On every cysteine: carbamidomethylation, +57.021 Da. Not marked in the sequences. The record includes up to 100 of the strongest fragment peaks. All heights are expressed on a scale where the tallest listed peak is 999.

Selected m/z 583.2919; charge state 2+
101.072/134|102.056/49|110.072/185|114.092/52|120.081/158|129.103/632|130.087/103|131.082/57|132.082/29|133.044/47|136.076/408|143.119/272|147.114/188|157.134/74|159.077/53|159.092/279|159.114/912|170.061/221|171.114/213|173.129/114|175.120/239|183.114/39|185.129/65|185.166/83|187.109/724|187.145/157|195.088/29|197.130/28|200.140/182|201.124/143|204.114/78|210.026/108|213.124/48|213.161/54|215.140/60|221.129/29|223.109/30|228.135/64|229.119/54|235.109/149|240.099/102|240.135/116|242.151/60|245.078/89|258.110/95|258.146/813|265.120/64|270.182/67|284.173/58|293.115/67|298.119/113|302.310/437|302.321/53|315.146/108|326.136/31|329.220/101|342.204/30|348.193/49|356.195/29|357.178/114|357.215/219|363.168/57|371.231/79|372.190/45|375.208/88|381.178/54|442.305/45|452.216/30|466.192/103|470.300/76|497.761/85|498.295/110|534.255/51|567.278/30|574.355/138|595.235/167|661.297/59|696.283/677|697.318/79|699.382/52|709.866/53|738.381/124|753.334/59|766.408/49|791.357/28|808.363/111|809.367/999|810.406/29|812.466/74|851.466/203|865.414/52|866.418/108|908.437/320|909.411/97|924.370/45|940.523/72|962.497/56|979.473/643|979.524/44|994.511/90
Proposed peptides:
- SVAVLTECMR, 99%
Chemical formula: C47H84N14O16S2
Precursor error: +5.3 ppm
Intensity explained: 49%
Bond coverage: 7 of 9
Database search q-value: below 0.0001
Precursor neutral mass: 1164.569 Da
Labelled peaks: y6 = 809.367, a2 = 159.114, b3 = 258.146, b2 = 187.109, y5 = 696.283, y8 = 979.473, y7 = 908.437, internal VA-CO = 143.119, y1 = 175.120, b4 = 357.215, internal VA = 171.114, y4 = 595.235, internal LT-CO = 187.145, b3-H2O = 240.135, y3 = 466.192, a4 = 329.220, internal VL-CO = 185.166, b5 = 470.300, internal VAV = 270.182, internal LT = 215.140, internal VL = 213.161, imm. E = 102.056, imm. C(cam) = 133.044, a5 = 442.305, y6-H2O = 791.357, internal LT-H2O = 197.130

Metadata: This one is from Bos taurus. Experimental condition: material: in vitro matured oocytes (pool of 200). Proteins were subjected to digestion with trypsin. MS used: Q Exactive.